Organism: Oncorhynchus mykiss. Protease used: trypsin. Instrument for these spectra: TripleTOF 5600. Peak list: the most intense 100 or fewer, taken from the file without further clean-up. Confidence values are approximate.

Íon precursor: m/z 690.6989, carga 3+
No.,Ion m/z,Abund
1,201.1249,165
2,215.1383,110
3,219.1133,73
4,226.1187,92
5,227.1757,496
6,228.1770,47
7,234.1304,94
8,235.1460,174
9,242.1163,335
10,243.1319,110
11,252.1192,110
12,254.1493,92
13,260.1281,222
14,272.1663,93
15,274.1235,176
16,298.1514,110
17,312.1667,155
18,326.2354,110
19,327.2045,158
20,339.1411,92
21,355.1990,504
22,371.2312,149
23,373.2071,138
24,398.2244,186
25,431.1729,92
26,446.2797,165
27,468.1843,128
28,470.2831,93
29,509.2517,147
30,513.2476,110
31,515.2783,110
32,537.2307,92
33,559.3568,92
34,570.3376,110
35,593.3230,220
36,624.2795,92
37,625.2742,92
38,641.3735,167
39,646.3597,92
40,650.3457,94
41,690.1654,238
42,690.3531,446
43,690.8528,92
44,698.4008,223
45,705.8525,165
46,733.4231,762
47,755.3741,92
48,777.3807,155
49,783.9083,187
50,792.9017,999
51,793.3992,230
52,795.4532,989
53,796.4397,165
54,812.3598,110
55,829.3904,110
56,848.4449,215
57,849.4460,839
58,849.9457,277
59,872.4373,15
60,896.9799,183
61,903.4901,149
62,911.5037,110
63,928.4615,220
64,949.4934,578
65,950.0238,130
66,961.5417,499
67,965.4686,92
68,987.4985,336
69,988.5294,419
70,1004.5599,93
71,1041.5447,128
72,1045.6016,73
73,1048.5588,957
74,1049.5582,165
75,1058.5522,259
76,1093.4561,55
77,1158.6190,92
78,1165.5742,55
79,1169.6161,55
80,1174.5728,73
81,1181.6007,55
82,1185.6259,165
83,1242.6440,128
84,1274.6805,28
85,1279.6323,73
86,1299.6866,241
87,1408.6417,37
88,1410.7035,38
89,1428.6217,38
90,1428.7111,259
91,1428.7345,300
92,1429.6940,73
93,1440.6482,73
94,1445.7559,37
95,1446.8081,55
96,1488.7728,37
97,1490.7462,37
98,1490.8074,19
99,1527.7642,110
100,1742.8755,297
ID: TASLIGVEGGHSLDSSLGTLR, 0.99
Mods: none
Molecular formula: C87H148N26O32
Calculated mass: 2069.0753 Da
Mass error: -0.2 ppm
Share of listed intensity explained: 52%
Bond coverage: 15 of 20
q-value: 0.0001
Neutral mass: 2069.075 Da
Peak labels: 792.90 is y16 2+ | 1048.56 is y10 | 849.45 is y17 2+ | 733.42 is y7 | 949.49 is y19 2+ | 355.20 is b4-H2O | 961.54 is y9 | 227.18 is int(LI) | 242.12 is b3-H2O | 849.95 is y17 2+ iso1 | 1428.71 is y14 | 1299.69 is y13 | 793.40 is y16 2+ iso1 | 260.13 is b3 | 593.32 is y11 2+ | 848.44 is y8 | 783.91 is y16-H2O 2+ | 896.98 is y18-H2O 2+ | 1185.63 is y11 | 201.12 is int(SL) | 446.28 is y4 | 705.85 is y14-H2O 2+ | 1049.56 is y10 iso1 | 371.23 is int(SLIG) | 373.21 is b4 | 1242.64 is y12 | 215.14 is int(TL) | 1527.76 is y15 | 650.35 is y13 2+ | 339.14 is int(GGHS) | 755.37 is y15-H2O 2+ | 559.36 is y5 | 228.18 is int(LI) iso1 | 1410.70 is y14-H2O